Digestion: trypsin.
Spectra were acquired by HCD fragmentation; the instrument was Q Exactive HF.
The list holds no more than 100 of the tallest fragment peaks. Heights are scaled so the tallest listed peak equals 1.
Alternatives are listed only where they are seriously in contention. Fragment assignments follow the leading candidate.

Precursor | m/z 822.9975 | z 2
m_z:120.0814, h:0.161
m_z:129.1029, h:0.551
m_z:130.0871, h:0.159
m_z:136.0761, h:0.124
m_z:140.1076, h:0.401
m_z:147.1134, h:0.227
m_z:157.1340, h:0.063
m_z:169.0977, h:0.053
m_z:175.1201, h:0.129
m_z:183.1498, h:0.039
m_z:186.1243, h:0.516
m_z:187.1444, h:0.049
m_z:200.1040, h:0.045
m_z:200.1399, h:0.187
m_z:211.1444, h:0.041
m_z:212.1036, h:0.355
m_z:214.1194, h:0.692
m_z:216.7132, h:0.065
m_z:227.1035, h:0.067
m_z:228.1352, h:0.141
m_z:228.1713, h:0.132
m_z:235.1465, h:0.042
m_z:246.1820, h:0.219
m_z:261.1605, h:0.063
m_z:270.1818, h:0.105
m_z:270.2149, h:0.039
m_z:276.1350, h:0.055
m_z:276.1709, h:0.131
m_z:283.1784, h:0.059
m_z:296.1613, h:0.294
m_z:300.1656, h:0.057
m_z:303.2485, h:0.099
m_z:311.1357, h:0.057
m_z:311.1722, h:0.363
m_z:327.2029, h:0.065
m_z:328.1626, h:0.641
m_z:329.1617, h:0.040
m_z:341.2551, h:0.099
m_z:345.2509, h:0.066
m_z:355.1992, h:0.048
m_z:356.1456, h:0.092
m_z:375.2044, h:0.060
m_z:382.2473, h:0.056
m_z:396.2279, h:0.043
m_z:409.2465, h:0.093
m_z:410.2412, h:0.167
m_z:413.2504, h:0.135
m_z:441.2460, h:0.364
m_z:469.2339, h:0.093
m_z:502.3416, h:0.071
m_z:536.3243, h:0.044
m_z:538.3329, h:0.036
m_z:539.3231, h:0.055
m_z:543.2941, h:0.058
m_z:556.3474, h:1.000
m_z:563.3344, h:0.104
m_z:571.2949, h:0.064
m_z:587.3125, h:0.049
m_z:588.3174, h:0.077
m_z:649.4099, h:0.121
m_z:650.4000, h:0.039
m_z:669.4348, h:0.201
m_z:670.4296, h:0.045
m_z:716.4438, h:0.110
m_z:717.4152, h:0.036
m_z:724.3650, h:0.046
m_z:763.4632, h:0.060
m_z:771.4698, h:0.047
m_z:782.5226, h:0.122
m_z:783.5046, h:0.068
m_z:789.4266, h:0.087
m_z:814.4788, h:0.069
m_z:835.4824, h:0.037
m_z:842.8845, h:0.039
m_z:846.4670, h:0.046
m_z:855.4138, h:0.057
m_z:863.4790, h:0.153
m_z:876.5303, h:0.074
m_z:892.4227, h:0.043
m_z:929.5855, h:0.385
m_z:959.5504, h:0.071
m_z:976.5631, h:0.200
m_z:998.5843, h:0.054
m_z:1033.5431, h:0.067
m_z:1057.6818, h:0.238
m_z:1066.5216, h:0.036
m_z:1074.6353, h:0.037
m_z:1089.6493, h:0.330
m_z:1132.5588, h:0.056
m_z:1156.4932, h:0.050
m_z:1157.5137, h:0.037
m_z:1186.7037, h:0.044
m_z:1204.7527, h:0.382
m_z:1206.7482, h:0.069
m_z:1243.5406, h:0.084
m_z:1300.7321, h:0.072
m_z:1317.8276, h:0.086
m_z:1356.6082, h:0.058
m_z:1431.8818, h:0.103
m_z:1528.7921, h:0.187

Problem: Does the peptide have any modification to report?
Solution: No, nothing to report.

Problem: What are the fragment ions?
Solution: y1 147.1134; y2 246.1820; y3 345.2509; y5 556.3474; y6 669.4348; y7 782.5226; y8 929.5855; y9 1057.6818; y10 1204.7527; y11 1317.8276; y12 1431.8818; y12 2+ 716.4438; b2 214.1194; b3 328.1626; b4 441.2460; b5 588.3174; b7 863.4790; b8 976.5631; b9 1089.6493; b10 1186.7037; b11 1300.7321; y1-H2O 129.1029; y1-NH3 130.0871; y2-H2O 228.1713; y5-NH3 539.3231; b3-NH3 311.1357; b5-NH3 571.2949; b8-NH3 959.5504; b9-H2O 2+ 536.3243; a2 186.1243; a3 300.1656; a4 413.2504; a7 835.4824; precursor-NH3 2+ 814.4788; internal-IP-CO 183.1498; internal-NI-CO 200.1399; internal-IP 211.1444; internal-PN 212.1036; internal-NI 228.1352; internal-IF 261.1605; internal-FK 276.1709; internal-PNV 311.1722; internal-VNI 327.2029; internal-NIF 375.2044; internal-PNVV 410.2412; internal-KFII 502.3416; F immonium 120.0814

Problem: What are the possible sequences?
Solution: NVNIFKFIIPNVVK
How sure: secure

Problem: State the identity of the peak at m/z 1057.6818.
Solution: The ion y9 gives the peak at m/z 1057.6818; it corresponds to the last 9 residues (KFIIPNVVK), charge 1+.